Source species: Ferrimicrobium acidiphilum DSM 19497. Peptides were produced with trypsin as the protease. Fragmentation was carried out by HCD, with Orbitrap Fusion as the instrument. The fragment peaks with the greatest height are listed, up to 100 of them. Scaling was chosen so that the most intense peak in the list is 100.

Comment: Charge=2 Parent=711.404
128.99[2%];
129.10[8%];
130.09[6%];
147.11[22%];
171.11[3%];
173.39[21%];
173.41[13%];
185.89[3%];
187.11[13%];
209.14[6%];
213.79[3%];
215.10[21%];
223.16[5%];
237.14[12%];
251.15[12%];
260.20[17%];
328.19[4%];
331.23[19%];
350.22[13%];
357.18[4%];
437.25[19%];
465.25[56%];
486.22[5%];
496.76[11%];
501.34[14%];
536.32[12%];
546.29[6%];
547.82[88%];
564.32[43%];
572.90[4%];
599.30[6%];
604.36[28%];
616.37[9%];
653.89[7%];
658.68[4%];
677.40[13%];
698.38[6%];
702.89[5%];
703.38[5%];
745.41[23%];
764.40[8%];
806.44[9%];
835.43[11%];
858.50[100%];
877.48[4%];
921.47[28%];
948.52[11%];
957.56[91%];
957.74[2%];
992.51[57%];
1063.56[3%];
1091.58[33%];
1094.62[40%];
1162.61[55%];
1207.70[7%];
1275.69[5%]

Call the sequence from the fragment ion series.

The precursor ion (m/z 711.404, charge 2+) has a neutral mass of 1420.793 Da.

Series: y; read from: C-terminus; start: water plus a proton (19.018):
y1 147.11: +128.09 = K
y2 260.20: +113.09 = L/I
y3 331.23: +71.03 = A
y5 501.34: +170.11 = possibly A + V, or G + L/I
y6 616.37: +115.03 = D
y7 745.41: +129.04 = E
y8 858.50: +113.09 = L/I
y9 957.56: +99.06 = V
y10 1094.62: +137.06 = H
y11 1207.70: +113.08 = L/I
Spacing between the final y ion and MH+: 214.10 = possibly D + V

Stepping through the b ions from the N-terminus, beginning from a proton (1.007):
b2 215.10: +214.09 = possibly D + V
b3 328.19: +113.09 = L/I
b4 465.25: +137.06 = H
b5 564.32: +99.07 = V
b6 677.40: +113.08 = L/I
b7 806.44: +129.04 = E
b8 921.47: +115.03 = D
b9 992.51: +71.04 = A
b10 1091.58: +99.07 = V
b11 1162.61: +71.03 = A
b12 1275.69: +113.08 = L/I
Final b -> MH+ less water: 128.10 = K

Result: [214.09 Da]LHVLEDAVALK, incomplete where a mass is shown. Each L may be isoleucine.

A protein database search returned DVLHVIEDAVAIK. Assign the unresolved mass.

214.09 Da is DV, whose residues add up to 214.095.
The whole peptide comes to 1420.793 Da, against 1420.793 measured.

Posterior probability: 0.99
Annotated peaks: 147.11 is y1, 260.20 is y2, 331.23 is y3, 501.34 is y5, 616.37 is y6, 745.41 is y7, 858.50 is y8, 957.56 is y9, 1094.62 is y10, 547.82 is y10(2+), 1207.70 is y11, 604.36 is y11(2+), 653.89 is y12(2+), 215.10 is b2, 328.19 is b3, 465.25 is b4, 564.32 is b5, 677.40 is b6, 806.44 is b7, 921.47 is b8, 992.51 is b9, 496.76 is b9(2+), 1091.58 is b10, 546.29 is b10(2+), 1162.61 is b11, 1275.69 is b12, 129.10 is y1-H2O, 130.09 is y1-NH3, 187.11 is a2, 437.25 is a4, 536.32 is a5, 702.89 is precursor-NH3(2+), 171.11 is internal AV, 209.14 is internal HV-CO, 223.16 is internal LH-CO, 237.14 is internal HV, 251.15 is internal LH, 350.22 is internal VLH, 357.18 is internal DAVA